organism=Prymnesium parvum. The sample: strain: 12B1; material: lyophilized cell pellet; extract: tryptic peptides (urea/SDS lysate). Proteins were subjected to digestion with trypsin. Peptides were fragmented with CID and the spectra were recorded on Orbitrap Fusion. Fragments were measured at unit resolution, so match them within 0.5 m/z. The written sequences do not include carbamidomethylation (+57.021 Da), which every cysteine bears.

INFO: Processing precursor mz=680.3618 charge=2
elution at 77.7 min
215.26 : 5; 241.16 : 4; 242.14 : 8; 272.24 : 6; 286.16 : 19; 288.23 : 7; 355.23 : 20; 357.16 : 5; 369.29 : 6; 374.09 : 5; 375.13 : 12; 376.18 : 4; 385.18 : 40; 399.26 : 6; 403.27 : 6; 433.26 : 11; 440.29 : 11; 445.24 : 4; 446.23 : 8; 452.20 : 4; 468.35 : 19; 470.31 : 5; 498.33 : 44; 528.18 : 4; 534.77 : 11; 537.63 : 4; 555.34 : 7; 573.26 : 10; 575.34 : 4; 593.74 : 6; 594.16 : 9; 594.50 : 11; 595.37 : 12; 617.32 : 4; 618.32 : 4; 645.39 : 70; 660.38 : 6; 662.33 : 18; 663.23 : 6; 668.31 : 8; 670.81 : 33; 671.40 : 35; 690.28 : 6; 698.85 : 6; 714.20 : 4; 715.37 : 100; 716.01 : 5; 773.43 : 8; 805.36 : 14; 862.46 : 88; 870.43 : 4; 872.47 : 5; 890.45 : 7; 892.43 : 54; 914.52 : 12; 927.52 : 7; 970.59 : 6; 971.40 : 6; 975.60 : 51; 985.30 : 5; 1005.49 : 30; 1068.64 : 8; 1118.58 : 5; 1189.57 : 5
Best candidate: DVAVLFPGQGTQK (high, 99%)
Calculated mass: 1358.7194 Da | Precursor error: -7.6 ppm | Intensity explained: 53% | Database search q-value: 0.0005 | From protein: Malonyl-CoA:ACP transacylase (MAT) domain-containing protein (AB1Y20_014142, A0AB34IFB6) | Location: 165-177 | Taxon: Prymnesium parvum | Stretches of unproven order: D1-V2, G8-Q9, G10-K13
Marked peaks: 215.26 b2, 286.16 b3, 357.16 a4, 385.18 b4, 433.26 y4, 470.31 a5, 498.33 b5, 573.26 y11++, 618.32 y6, 645.39 b6, 671.40 precursor-H2O++, 715.37 y7, 862.46 y8, 927.52 b9, 975.60 y9, 1068.64 b11-NH3